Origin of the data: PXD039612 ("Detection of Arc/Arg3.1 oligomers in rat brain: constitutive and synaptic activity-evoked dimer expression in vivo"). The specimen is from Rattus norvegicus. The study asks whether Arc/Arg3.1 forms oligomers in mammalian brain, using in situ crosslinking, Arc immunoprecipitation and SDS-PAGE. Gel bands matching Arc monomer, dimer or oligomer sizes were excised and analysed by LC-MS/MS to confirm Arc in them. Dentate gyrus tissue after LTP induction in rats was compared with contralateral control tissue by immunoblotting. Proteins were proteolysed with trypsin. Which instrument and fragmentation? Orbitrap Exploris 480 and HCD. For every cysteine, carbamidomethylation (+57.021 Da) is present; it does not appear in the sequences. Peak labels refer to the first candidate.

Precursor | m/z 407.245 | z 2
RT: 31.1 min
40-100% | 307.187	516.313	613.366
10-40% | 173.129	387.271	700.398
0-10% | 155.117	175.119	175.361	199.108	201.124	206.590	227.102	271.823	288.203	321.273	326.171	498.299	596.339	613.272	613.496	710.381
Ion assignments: a2 at 173.129; y1 at 175.119; int. PE-CO at 199.108; b2 at 201.124; int. PE at 227.102; y2 at 288.203; y5(2+) at 307.187; int. PEV at 326.171; y3 at 387.271; y4-H2O at 498.299; y4 at 516.313; y5-NH3 at 596.339; y5 at 613.366
Ranked matches:
1. SLPEVLR 99%
Elemental formula: C36H64N10O11
Monoisotopic mass: 812.4756 Da
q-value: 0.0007
Protein match: Pro-adrenomedullin (Adm, P43145)
Position in protein: 150-156
Species: Rattus norvegicus
Observed mass: 812.475 Da
Residues the ladder does not order: S1-L2